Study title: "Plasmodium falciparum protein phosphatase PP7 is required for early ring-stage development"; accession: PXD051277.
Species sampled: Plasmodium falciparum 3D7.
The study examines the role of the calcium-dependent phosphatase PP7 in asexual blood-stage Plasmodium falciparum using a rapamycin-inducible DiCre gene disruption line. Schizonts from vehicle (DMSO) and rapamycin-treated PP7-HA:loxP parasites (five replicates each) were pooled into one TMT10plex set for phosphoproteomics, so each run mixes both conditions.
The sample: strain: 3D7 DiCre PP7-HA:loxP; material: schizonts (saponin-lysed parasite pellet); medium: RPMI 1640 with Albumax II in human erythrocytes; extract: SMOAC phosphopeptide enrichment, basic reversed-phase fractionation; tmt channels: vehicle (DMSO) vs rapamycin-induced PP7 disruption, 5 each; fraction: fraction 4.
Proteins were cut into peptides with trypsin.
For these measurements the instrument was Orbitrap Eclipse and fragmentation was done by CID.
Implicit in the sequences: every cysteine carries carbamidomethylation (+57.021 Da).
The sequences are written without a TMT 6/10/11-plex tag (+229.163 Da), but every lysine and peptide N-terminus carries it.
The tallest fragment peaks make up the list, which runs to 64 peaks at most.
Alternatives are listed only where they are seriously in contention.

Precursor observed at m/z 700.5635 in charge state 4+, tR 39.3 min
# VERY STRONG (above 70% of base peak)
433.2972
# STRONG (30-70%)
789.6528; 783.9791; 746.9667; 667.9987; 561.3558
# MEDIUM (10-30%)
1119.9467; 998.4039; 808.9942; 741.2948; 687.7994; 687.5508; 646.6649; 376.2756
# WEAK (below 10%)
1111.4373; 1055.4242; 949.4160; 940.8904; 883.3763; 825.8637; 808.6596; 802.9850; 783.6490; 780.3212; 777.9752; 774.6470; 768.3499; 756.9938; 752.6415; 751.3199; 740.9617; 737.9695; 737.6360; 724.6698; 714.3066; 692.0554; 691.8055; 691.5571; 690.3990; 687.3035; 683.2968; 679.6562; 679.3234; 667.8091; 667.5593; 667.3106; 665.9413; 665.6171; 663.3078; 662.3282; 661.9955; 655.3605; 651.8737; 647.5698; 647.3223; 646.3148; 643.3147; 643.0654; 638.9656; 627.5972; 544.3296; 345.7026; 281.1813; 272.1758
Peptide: KRVS[+79.9663]S[+79.9663]DDEDDDDNEQGK, high
Calculated monoisotopic mass: 2798.2253 Da
Error: -0.2 ppm
Intensity explained: 57%
Bonds covered: 10 of 16
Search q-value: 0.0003
Interpreted peaks: {"y3^2": 281.1813, "y4^2": 345.7026, "y1": 376.2756, "y2": 433.2972, "y3-NH3": 544.3296, "y3": 561.3558, "b11^3": 627.5972, "b6^2": 646.3148, "b12^3": 665.9413, "y4": 690.3990, "b14^3": 746.9667, "b8^2": 768.3499, "b15^3": 789.6528, "b16^3": 808.6596, "b16^3 M+1": 808.9942, "b9^2": 825.8637, "b10^2": 883.3763, "b11^2": 940.8904, "b12-H3PO4^2": 949.4160, "b12^2": 998.4039, "b13^2": 1055.4242, "b14-NH3^2": 1111.4373, "b14^2": 1119.9467}